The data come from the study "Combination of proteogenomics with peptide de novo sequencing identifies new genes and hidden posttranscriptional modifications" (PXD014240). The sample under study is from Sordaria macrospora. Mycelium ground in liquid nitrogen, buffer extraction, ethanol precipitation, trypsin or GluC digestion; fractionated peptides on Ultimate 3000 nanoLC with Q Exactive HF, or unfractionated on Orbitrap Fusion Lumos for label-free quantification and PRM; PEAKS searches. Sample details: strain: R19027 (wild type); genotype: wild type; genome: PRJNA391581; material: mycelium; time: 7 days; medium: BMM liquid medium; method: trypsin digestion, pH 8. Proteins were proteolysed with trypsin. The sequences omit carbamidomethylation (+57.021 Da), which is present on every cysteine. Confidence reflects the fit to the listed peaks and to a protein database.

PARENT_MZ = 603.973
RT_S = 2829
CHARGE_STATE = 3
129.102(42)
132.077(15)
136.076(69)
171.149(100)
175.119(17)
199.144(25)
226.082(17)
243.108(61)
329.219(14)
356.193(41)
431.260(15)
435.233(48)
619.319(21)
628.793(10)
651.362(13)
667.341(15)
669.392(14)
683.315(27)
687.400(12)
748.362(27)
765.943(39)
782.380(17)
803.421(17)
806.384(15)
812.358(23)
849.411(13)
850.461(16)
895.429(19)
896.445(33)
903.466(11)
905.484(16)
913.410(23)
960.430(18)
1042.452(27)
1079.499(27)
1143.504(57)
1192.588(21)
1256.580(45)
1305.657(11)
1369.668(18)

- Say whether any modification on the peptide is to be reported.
  Yes, the following: oxidation on M12.

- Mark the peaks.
  667.341 -> y6, 782.380 -> y7, 913.410 -> y8, 1042.452 -> y9, 1143.504 -> y10, 1256.580 -> y11, 628.793 -> y11++, 1369.668 -> y12, 806.384 -> y14++, 199.144 -> b2, 129.102 -> y1-H2O, 849.411 -> y8-CH4SO, 1079.499 -> y10-CH4SO, 1192.588 -> y11-CH4SO, 171.149 -> a2, 356.193 -> int. NQL

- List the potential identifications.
  VVNQLLTEMDGM(ox)TSKK
Reliability: very strong, 99%

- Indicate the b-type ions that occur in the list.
  b2.

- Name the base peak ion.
  That's a2 at m/z 171.149, in other words the first 2 residues (VV), charge 1+, minus CO.

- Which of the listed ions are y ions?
  y6, y7, y8, y9, y10, y11, y12 and y14.

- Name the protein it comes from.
  CDC48 protein (SMACR_00109, A0A8S8ZNS3), residues 621 to 636.